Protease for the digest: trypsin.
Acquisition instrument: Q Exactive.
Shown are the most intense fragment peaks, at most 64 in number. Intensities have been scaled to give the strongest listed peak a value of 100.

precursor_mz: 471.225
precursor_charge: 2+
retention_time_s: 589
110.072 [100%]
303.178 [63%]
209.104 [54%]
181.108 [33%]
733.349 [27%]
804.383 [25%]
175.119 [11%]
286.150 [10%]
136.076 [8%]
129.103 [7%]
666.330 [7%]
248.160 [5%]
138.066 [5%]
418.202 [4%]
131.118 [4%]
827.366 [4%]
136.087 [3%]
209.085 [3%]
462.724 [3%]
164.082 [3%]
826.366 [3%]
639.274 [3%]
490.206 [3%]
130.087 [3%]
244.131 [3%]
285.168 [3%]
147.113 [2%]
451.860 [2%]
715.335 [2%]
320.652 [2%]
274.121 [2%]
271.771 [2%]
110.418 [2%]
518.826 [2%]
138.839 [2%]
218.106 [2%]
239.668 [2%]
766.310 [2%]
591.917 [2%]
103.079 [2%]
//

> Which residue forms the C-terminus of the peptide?
R = arginine.

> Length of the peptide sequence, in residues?
A total of 8 residues.

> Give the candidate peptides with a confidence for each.
HASLDDQR
Reliability: almost certain
Other contenders: nothing close

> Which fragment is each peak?
110.072 Imm-H
175.119 y1
181.108 a2
209.104 b2
285.168 y2-18
286.150 y2-17
303.178 y2
418.202 y3
639.274 b6
715.335 y6-18
733.349 y6
804.383 y7